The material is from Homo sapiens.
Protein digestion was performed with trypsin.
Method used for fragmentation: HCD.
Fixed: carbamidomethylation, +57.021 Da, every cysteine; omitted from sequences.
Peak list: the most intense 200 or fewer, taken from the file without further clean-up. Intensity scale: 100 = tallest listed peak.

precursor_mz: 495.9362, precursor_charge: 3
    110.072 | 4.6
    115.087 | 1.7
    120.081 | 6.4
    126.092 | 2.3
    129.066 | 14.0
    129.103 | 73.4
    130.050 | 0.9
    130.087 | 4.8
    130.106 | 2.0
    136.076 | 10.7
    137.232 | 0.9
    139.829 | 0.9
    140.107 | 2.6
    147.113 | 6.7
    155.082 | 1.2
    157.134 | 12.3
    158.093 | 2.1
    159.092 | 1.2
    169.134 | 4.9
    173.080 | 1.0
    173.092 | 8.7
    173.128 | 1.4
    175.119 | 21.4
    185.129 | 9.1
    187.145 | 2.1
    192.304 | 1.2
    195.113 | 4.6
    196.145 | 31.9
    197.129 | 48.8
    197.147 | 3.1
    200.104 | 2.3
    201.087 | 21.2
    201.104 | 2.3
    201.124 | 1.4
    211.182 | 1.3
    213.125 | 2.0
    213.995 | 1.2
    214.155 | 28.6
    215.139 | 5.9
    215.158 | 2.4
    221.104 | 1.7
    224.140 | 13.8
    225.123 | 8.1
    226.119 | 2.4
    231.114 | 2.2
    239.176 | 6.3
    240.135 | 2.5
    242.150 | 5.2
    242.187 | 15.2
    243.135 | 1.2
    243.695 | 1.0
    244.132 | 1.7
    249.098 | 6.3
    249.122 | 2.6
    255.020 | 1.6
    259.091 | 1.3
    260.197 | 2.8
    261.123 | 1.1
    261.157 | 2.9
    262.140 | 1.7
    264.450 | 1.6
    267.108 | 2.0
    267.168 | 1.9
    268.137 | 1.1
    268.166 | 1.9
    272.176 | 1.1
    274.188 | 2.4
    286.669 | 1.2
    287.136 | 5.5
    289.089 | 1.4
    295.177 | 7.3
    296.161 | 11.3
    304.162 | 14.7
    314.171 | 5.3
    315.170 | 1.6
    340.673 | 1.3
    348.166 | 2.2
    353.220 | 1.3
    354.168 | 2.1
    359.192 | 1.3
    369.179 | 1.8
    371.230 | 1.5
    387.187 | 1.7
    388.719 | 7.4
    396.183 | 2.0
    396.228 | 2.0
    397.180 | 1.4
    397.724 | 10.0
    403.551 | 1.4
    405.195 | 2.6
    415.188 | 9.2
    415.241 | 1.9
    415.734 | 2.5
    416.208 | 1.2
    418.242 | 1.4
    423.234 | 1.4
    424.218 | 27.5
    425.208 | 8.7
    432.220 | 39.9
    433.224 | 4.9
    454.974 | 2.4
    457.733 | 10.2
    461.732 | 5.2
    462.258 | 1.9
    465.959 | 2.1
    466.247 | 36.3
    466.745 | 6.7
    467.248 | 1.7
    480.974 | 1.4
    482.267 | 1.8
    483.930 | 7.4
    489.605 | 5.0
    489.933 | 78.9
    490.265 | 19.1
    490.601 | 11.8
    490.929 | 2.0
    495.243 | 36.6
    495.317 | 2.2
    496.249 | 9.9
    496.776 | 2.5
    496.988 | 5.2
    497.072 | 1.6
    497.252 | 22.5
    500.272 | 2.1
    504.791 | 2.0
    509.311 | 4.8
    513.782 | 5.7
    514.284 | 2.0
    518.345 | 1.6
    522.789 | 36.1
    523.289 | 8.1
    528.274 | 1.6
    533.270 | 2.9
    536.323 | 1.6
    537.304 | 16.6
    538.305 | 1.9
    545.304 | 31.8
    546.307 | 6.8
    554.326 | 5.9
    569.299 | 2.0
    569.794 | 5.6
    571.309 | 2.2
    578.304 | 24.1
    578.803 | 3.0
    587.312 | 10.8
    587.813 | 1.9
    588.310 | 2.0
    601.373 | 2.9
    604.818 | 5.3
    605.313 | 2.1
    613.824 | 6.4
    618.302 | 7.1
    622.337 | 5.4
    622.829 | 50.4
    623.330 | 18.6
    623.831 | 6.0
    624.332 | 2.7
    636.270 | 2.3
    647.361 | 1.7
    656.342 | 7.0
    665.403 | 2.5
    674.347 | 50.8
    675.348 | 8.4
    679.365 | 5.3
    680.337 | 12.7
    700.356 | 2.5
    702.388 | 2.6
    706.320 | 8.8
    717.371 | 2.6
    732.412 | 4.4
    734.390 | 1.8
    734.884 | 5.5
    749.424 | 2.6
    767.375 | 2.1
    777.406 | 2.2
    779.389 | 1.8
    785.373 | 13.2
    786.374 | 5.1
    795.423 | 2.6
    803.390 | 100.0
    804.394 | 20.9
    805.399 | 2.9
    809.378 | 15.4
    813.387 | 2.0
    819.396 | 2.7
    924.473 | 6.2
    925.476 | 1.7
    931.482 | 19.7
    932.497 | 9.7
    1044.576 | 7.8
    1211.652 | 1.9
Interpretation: QIAQ[+0.9840]LKEELQER - 0.99
Modifications: deamidation on Q4
Chemical formula: C63H108N18O23
Monoisotopic mass: 1484.7835 Da
Backbone bonds with an ion: 11 of 11
Taxon: Homo sapiens
Peak assignments: 175.119 [y1]; 304.162 [y2]; 432.220 [y3]; 545.304 [y4]; 674.347 [y5]; 803.390 [y6]; 931.482 [y7]; 466.247 [y7^2]; 1044.576 [y8]; 522.789 [y8^2]; 587.312 [y9^2]; 622.829 [y10^2]; 679.365 [y11^2]; 242.150 [b2]; 656.342 [b11^2]; 158.093 [y1-NH3]; 287.136 [y2-NH3]; 528.274 [y4-NH3]; 785.373 [y6-H2O]; 457.733 [y7-NH3^2]; 513.782 [y8-H2O^2]; 578.304 [y9-H2O^2]; 613.824 [y10-H2O^2]; 224.140 [b2-H2O]; 225.123 [b2-NH3]; 295.177 [b3-H2O]; 296.161 [b3-NH3]; 424.218 [b4-H2O]; 425.208 [b4-NH3]; 537.304 [b5-H2O]; 665.403 [b6-H2O]; 795.423 [b7-NH3]; 397.724 [b7-H2O^2]; 924.473 [b8-NH3]; 214.155 [a2]; 489.933 [prec-H2O^3]; 157.134 [internal IA-CO]; 173.092 [internal AQ[+0.9840]-CO]; 185.129 [internal IA]; 201.087 [internal AQ[+0.9840]]; 215.139 [internal Q[+0.9840]L-CO]; 242.187 [internal LK]; 243.135 [internal Q[+0.9840]L]; 259.091 [internal EE]; 314.171 [internal IAQ[+0.9840]]; 369.179 [internal KEE-H2O]; 371.230 [internal Q[+0.9840]LK]; 387.187 [internal KEE]; 500.272 [internal Q[+0.9840]LKE]; 215.158 [a2 isotope]; 433.224 [y3 isotope]; 466.745 [y7^2 isotope]; 467.248 [y7^2 2nd isotope]; 490.265 [prec-H2O^3 isotope]; 490.601 [prec-H2O^3 2nd isotope]; 514.284 [y8-H2O^2 isotope]; 523.289 [y8^2 isotope]; 538.305 [b5-H2O isotope]; 546.307 [y4 isotope]; 578.803 [y9-H2O^2 isotope]; 587.813 [y9^2 isotope]; 588.310 [y9^2 2nd isotope]; 623.330 [y10^2 isotope]; 623.831 [y10^2 2nd isotope]; 624.332 [y10^2 3rd isotope]; 675.348 [y5 isotope]; 786.374 [y6-H2O isotope]; 804.394 [y6 isotope]; 805.399 [y6 2nd isotope]; 925.476 [b8-NH3 isotope]